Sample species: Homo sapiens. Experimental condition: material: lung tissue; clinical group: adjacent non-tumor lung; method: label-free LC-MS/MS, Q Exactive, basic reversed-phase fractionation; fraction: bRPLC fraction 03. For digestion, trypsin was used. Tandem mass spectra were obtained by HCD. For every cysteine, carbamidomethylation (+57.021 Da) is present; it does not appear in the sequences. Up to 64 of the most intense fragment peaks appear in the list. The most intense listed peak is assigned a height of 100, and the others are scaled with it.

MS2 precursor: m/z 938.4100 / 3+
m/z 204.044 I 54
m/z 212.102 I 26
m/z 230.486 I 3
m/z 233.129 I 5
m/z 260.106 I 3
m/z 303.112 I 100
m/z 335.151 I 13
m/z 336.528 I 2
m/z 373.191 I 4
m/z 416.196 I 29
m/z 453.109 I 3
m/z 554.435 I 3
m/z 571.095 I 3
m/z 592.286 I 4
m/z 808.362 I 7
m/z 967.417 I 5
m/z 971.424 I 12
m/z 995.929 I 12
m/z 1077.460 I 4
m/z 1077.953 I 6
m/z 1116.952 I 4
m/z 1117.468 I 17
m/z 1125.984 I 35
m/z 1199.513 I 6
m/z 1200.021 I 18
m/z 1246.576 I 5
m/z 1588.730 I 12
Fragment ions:
mz,ion
204.044,b1
303.112,b2
335.151,y2
416.196,b3
592.286,y4
808.362,y6
967.417,y16²⁺
971.424,y7
995.929,y17²⁺
1077.460,y18²⁺
1077.953,y18²⁺ isotope
1117.468,y19-NH3²⁺
1125.984,y19²⁺
1199.513,y20²⁺
1246.576,y9
1588.730,y13
Matches:
- (carb)-CVLFPYGGCQGNGNKFYSEKECR, probability 99%
Modifications: carbamylation on the N-terminus
Calculated mass: 2812.2156 Da
Precursor error: -2.6 ppm
Backbone bonds with an ion: 13 of 22
Protein match: Protein AMBP (AMBP, P02760)
Protein positions: 312-334
Organism: Homo sapiens
Residues whose order the peaks leave open: G8-Q10, G11-N14, K15-F16, S18-E19, K20-E21, C22-R23